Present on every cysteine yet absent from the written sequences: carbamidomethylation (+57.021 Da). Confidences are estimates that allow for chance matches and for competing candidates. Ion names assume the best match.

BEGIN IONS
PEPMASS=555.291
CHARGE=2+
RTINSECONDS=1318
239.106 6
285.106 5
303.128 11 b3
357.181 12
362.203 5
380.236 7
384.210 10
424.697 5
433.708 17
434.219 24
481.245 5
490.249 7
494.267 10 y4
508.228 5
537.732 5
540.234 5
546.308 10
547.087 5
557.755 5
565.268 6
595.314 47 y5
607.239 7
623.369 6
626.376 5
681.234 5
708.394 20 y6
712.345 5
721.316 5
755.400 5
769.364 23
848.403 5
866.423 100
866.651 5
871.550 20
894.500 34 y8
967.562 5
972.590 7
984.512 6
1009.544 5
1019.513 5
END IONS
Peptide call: TNSVLTLQPH, confident, 99%
Modified residues: none; Theoretical neutral mass: 1108.5877 Da; Matched intensity: 25%; Cleavages seen: 5 of 9; Protein match: Meiotically up-regulated protein Msb1/Mug8 domain-containing protein (PDIGIT_LOCUS4572, A0A9W4UC31); Position in protein: 617-626; Organism: Periconia digitata; Measured neutral mass: 1108.567 Da

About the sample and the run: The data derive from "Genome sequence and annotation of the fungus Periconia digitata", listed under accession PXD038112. The analysed material came from Periconia digitata. Enzyme: trypsin. The measurements were made on timsTOF Pro.